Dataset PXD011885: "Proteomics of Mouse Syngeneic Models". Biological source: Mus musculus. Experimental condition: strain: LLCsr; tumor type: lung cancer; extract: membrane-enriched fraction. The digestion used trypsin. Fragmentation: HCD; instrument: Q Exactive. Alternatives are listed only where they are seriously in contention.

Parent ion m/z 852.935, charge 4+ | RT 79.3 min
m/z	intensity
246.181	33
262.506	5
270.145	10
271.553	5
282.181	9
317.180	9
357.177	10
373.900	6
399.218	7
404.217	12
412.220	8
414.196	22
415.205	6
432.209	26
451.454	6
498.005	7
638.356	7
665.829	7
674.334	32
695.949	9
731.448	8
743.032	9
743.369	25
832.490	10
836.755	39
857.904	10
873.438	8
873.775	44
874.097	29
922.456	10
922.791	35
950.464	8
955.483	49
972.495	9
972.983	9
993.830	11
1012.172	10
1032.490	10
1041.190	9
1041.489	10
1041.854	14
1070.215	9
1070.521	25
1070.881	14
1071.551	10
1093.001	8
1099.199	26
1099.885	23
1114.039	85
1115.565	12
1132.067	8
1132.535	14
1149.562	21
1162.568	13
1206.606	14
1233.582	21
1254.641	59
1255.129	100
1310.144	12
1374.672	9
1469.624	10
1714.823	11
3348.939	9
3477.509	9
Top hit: ISSSGIVEQPLAPADKTPGTEEREEIPSEDVK, fairly high
Elemental formula: C145H238N38O56
Backbone bonds with an ion: 15 of 31
Protein match: Protein O-mannosyl-transferase TMTC3 (Tmtc3, Q8BRH0)
Organism: Mus musculus
Measured neutral mass: 3407.711 Da
Residues whose order the peaks leave open: E8-Q9, P10-L11, P13-D15, K16-T17, P18-E21, E22-I26, P27-D30, V31-K32
Peak labels: 1114.039 = y20++, 1254.641 = y23++, 955.483 = y26+++, 836.755 = y23+++, 246.181 = y2, 674.334 = y6, 1099.199 = y31+++, 432.209 = b5, 414.196 = b5-H2O, 1149.562 = y21++, 1310.144 = y24-NH3++, 404.217 = a5, 1714.823 = y15, 1012.172 = y28+++, 270.145 = b3-H2O, 857.904 = y15++, 922.456 = y25+++, 357.177 = b4-H2O, 972.495 = y17++, 1374.672 = y25-NH3++, 282.181 = int. PLA, 1041.190 = y29+++, 1070.215 = y30+++, 743.032 = y20+++, 412.220 = int. PADK, 665.829 = y11++